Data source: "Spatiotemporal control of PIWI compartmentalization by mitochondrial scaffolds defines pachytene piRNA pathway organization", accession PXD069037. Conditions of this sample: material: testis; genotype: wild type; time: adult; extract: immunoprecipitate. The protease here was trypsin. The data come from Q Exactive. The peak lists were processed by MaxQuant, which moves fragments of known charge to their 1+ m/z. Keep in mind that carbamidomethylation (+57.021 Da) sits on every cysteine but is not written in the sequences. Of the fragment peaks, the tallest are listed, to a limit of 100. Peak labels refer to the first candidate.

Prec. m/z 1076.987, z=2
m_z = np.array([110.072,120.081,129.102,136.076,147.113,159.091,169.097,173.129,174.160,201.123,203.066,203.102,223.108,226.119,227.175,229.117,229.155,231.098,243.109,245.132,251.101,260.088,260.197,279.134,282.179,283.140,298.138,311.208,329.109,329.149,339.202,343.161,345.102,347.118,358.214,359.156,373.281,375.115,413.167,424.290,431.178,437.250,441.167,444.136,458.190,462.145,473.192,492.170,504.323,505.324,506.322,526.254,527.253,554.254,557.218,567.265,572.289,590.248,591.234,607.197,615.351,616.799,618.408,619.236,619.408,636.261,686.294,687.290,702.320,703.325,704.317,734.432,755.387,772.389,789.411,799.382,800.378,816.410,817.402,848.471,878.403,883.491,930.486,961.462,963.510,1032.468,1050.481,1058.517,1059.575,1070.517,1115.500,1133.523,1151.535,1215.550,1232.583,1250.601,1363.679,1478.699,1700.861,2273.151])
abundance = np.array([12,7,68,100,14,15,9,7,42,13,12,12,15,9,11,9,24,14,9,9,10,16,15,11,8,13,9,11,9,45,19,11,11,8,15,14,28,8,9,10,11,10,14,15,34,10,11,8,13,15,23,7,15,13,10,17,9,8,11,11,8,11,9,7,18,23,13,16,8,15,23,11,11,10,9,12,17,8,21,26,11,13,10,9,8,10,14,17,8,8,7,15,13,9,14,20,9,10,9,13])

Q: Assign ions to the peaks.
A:
* 329.149 = y2
* 231.098 = b2
* 359.156 = b3
* 473.192 = b4
* 636.261 = b5
* 878.403 = b7
* 1050.481 = b9
* 1151.535 = b10
* 1250.601 = b11
* 1363.679 = b12
* 1478.699 = b13
* 619.236 = b5-NH3
* 1032.468 = b9-H2O
* 1133.523 = b10-H2O
* 567.265 = b10-H2O^2+
* 1232.583 = b11-H2O
* 616.799 = b11-H2O^2+
* 203.102 = a2
* 260.088 = internal SDG
* 347.118 = internal SDGS
* 375.115 = internal DSDG
* 431.178 = internal LDSD
* 120.081 = F immonium
* 136.076 = Y immonium

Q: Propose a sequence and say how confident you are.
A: TEQNYKNTATVLDSDGSYF
Confidence: 0.99

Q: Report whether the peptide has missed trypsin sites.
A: Missed after K6; count 1.

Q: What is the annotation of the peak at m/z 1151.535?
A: You are looking at b10 at m/z 1151.535, which corresponds to the first 10 residues (TEQNYKNTAT), charge 1+.

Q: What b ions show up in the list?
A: b2, b3, b4, b5, b7, b9, b10, b11, b12 and b13.